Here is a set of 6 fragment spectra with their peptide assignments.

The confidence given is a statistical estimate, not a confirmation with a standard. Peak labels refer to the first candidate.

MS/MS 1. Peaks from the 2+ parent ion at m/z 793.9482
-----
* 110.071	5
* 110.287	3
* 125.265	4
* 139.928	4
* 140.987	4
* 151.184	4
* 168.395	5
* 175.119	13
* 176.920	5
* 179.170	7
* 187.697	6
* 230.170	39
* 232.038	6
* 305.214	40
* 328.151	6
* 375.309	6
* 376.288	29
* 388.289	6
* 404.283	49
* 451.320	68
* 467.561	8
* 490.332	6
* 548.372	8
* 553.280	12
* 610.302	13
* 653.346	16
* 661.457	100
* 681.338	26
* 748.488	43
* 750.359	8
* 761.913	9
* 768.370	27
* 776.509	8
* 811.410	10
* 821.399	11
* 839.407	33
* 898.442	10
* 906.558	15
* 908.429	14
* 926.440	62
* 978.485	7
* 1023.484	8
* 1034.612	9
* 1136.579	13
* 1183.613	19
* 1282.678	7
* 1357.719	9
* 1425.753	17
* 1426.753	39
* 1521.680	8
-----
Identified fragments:
| m/z | ion |
|---|---|
| 305.214 | whole tag |
| 376.288 | a1 |
| 404.283 | b1 |
| 451.320 | y1 |
| 553.280 | b2 |
| 610.302 | b3 |
| 653.346 | a4 |
| 661.457 | y3 |
| 681.338 | b4 |
| 748.488 | y4 |
| 750.359 | b5-H2O |
| 768.370 | b5 |
| 811.410 | a6 |
| 821.399 | b6-H2O |
| 839.407 | b6 |
| 898.442 | a7 |
| 906.558 | y6 |
| 908.429 | b7-H2O |
| 926.440 | b7 |
| 1023.484 | b8 |
| 1034.612 | y8 |
| 1136.579 | b9 |
| 1183.613 | y9 |
First choice: [+304.2071]-VC[+45.9877]GASASPLK[+304.2071] 90%

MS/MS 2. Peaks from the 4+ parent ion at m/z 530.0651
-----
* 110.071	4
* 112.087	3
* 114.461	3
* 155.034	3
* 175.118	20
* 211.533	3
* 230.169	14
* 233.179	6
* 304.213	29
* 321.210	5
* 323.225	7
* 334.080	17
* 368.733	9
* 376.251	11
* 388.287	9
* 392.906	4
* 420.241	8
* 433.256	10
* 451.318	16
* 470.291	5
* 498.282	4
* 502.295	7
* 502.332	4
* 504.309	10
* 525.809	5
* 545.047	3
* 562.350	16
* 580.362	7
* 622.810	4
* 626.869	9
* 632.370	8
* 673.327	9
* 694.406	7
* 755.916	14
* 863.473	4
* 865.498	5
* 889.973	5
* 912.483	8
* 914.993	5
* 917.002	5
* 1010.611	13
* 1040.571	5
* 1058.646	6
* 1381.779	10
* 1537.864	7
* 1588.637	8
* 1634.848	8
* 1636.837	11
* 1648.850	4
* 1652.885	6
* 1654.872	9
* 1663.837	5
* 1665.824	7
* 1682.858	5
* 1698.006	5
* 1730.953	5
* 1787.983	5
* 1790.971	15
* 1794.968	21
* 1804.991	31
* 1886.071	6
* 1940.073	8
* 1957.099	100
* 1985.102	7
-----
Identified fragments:
| m/z | ion |
|---|---|
| 112.087 | imm(R-NH3) |
| 175.118 | y1 |
| 304.213 | y2++ |
| 368.733 | y3++ |
| 420.241 | b1 |
| 433.256 | y4++ |
| 470.291 | b3++ |
| 525.809 | precursor-NH3++++ |
| 562.350 | b5++ |
| 626.869 | b6++ |
| 755.916 | b8++ |
| 865.498 | y4 |
| 1010.611 | b4 |
| 1381.779 | b7 |
| 1698.006 | y9 |
First choice: [TMTpro]-DK[TMTpro]SALEEEK[TMTpro]R 99%

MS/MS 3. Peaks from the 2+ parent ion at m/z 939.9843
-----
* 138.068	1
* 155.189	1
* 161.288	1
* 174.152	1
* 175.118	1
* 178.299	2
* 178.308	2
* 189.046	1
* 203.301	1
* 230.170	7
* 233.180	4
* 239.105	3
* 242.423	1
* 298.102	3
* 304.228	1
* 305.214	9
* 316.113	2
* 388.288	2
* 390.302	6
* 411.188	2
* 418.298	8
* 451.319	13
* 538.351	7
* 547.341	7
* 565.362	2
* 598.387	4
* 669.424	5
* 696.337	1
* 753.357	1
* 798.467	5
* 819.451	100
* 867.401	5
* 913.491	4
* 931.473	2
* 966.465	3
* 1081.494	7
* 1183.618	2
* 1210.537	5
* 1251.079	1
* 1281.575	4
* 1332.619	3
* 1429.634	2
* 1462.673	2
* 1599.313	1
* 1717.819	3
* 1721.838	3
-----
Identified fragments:
| m/z | ion |
|---|---|
| 298.102 | DEA-H2O internal |
| 305.214 | whole tag |
| 316.113 | DEA internal |
| 390.302 | a1 |
| 418.298 | b1 |
| 451.319 | y1 |
| 547.341 | b2 |
| 598.387 | y2 |
| 669.424 | y3 |
| 696.337 | b3 |
| 753.357 | b4 |
| 798.467 | y4 |
| 867.401 | b5 |
| 913.491 | y5 |
| 931.473 | precursor-NH3++ |
| 966.465 | b6 |
| 1081.494 | b7 |
| 1183.618 | y8 |
| 1210.537 | b8 |
| 1281.575 | b9 |
| 1332.619 | y9 |
First choice: [+304.2071]-LEC[+45.9877]GNVDEAFK[+304.2071] 90%

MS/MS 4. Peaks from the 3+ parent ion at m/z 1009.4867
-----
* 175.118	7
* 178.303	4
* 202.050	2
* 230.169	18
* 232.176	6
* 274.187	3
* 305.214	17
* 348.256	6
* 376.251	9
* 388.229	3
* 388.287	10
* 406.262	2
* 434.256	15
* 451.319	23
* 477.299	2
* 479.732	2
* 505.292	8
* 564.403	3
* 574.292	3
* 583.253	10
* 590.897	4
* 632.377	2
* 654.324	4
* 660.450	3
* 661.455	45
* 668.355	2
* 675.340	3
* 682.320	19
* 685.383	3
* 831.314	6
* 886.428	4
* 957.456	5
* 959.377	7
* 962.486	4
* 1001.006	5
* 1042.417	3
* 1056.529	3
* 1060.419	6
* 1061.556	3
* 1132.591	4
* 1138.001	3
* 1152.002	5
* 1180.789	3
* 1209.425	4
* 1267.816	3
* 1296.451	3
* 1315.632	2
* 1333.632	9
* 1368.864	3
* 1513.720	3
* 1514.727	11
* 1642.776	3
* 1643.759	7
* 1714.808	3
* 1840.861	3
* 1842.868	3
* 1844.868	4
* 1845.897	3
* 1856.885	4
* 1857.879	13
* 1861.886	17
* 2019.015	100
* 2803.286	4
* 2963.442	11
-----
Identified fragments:
| m/z | ion |
|---|---|
| 305.214 | whole tag |
| 406.262 | a1 |
| 434.256 | b1 |
| 451.319 | y1 |
| 564.403 | y2 |
| 583.253 | b2 |
| 590.897 | y5++ |
| 654.324 | a3 |
| 661.455 | y3 |
| 682.320 | b3 |
| 831.314 | b4 |
| 959.377 | b5 |
| 1042.417 | b6-H2O |
| 1060.419 | b6 |
| 1180.789 | y5 |
| 1209.425 | b7 |
| 1267.816 | y6 |
| 1296.451 | b8 |
| 1368.864 | y7 |
| 1513.720 | precursor++ |
First choice: [+304.2071]-EC[+45.9877]VC[+45.9877]QTC[+45.9877]SQSM[+15.9949]TSSK[+304.2071]PIK[+304.2071] 90%

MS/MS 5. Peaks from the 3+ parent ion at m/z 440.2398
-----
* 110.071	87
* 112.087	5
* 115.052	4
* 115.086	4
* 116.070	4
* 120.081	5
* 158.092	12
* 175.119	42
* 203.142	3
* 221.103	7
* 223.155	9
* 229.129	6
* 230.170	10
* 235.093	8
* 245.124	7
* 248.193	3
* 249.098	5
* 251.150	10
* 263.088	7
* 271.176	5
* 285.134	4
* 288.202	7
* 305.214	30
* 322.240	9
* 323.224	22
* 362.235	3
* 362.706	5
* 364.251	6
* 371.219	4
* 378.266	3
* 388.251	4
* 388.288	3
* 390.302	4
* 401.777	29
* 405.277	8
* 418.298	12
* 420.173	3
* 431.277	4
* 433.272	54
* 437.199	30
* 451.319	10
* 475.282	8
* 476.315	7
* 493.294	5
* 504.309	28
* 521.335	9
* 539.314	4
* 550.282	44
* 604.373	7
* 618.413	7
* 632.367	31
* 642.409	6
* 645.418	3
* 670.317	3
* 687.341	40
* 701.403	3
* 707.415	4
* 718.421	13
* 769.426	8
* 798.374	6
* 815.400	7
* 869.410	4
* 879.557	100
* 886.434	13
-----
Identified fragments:
| m/z | ion |
|---|---|
| 110.071 | imm(H) |
| 112.087 | imm(R-NH3) |
| 158.092 | y1-NH3 |
| 175.119 | y1 |
| 223.155 | HL-CO internal |
| 235.093 | LC[+45.9877]-CO internal |
| 251.150 | HL internal |
| 263.088 | LC[+45.9877] internal |
| 271.176 | y2-NH3 |
| 288.202 | y2 |
| 305.214 | whole tag |
| 405.277 | a1 |
| 420.173 | y3-NH3 |
| 433.272 | b1 |
| 437.199 | y3 |
| 476.315 | a2 |
| 504.309 | b2 |
| 550.282 | y4 |
| 604.373 | a3 |
| 632.367 | b3 |
| 670.317 | y5-NH3 |
| 687.341 | y5 |
| 769.426 | b4 |
| 798.374 | y6-NH3 |
| 815.400 | y6 |
| 869.410 | y7-NH3 |
| 886.434 | y7 |
First choice: [+304.2071]-QAQHLC[+45.9877]LR 90%

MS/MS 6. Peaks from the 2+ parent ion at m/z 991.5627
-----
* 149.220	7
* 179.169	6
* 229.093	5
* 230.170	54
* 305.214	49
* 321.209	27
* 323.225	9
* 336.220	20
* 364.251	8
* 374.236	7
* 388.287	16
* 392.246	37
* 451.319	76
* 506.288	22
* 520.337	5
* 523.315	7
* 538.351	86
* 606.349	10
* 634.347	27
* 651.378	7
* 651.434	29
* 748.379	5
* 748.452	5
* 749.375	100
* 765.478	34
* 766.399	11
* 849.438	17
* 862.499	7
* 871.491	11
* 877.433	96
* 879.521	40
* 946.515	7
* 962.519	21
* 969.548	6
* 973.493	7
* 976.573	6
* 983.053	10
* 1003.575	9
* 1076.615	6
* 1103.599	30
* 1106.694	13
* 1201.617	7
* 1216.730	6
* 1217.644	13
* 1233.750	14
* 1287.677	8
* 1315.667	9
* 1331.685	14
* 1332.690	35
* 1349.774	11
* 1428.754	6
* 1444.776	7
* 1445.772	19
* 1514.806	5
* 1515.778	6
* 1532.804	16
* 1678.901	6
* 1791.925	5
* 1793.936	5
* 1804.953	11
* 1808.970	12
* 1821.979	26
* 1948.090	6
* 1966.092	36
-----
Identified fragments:
| m/z | ion |
|---|---|
| 229.093 | NN internal |
| 305.214 | whole tag |
| 364.251 | a1 |
| 392.246 | b1 |
| 451.319 | y1 |
| 506.288 | b2 |
| 520.337 | y2-H2O |
| 538.351 | y2 |
| 606.349 | a3 |
| 634.347 | b3 |
| 651.434 | y3 |
| 748.452 | y4-NH3 |
| 749.375 | b4 |
| 765.478 | y4 |
| 849.438 | a5 |
| 862.499 | y5-NH3 |
| 877.433 | b5 |
| 879.521 | y5 |
| 973.493 | b6-NH3 |
| 983.053 | precursor-NH3++ |
| 1103.599 | b7 |
| 1216.730 | y8-NH3 |
| 1217.644 | b8 |
| 1233.750 | y8 |
| 1331.685 | b9 |
| 1444.776 | b10 |
First choice: [TMTpro]-SNQDQILNNLSK[TMTpro] 99%

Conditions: Species sampled: Mus musculus. The proteins underwent trypsin digestion. Which instrument? Orbitrap Fusion Lumos.